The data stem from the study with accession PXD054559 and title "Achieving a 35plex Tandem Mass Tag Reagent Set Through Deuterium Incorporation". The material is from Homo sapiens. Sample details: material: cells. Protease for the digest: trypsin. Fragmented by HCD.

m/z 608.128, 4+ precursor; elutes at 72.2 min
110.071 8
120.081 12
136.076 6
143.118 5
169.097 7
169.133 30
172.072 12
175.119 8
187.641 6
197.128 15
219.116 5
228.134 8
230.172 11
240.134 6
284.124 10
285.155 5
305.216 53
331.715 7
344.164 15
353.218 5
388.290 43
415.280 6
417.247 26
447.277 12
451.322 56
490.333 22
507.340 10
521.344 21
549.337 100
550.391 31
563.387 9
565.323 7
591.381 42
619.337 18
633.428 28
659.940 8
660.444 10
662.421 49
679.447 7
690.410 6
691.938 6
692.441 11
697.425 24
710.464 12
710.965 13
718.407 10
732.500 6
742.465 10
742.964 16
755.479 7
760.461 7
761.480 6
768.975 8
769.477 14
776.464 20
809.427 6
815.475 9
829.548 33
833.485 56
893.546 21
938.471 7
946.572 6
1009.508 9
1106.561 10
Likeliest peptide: [TMTpro]-PFLNGLTGK[TMTpro]PVM[Oxidation]VK[TMTpro]
Match confidence: 99%
Matched intensity: 74%; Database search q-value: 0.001; Species: Homo sapiens; Residues whose order the peaks leave open: P1-F2, G8-K9, P10-V11
Fragment assignments: 120.081 (imm(F)), 169.133 (internal PV-28), 172.072 (internal NG), 197.128 (internal PV), 228.134 (internal LN), 285.155 (internal LNG), 305.216 (whole tag), 344.164 (internal PVM[Oxidation]), 415.280 (y5-64^2), 447.277 (y5^2), 451.322 (y1), 490.333 (internal GK[TMTpro]), 521.344 (a2), 549.337 (b2), 550.391 (y2), 591.381 (internal TGK[TMTpro]), 633.428 (y3-64), 659.940 (y7-64^2), 660.444 (y7-64^2 isotope), 662.421 (b3), 691.938 (y7^2), 697.425 (y3), 710.464 (y8-64^2), 710.965 (y8-64^2 isotope), 732.500 (y4-64), 742.465 (y8^2), 742.964 (y8^2 isotope), 760.461 (b9-17^2), 768.975 (b9^2), 769.477 (b9^2 isotope), 776.464 (b4), 815.475 (b5-18), 829.548 (y5-64), 833.485 (b5), 893.546 (y5), 946.572 (b6)